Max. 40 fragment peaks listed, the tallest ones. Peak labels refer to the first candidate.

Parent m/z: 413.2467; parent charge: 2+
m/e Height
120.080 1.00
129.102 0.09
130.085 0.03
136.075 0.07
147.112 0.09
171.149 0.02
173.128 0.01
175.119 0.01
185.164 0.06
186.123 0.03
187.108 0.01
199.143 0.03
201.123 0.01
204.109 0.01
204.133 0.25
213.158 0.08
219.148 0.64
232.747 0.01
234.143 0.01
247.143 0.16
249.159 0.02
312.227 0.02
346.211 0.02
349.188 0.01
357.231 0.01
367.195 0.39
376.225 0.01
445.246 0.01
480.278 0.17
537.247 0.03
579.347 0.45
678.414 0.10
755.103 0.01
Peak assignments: 147.112 is y1+, 204.133 is y2+, 367.195 is y3+, 480.278 is y4+, 579.347 is y5+, 678.414 is y6+, 247.143 is b2+, 346.211 is b3+, 129.102 is y1-H2O+, 130.085 is y1-NH3+, 186.123 is y2-H2O+, 187.108 is y2-NH3+, 219.148 is a2+, 171.149 is internal-VV-CO, 185.164 is internal-VL-CO, 199.143 is internal-VV, 213.158 is internal-VL, 312.227 is internal-VVL, 120.080 is F immonium, 136.075 is Y immonium
Hits: {"FVVLYGK": 0.99}
Mods: none
Molecular formula: C42H64N8O9
Calculated mass: 824.4796 Da
Precursor mass error: -0.9 ppm
Share of listed intensity explained: 95%
Precursor neutral mass: 824.479 Da

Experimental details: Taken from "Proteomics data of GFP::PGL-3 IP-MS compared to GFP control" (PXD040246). Sample organism: Caenorhabditis elegans. Conditions of this sample: material: embryos; treatment: heat stress (26 °C); extract: GFP-Trap immunoprecipitation. Proteolytic enzyme: trypsin. Run on Orbitrap Exploris 480, fragmented with HCD.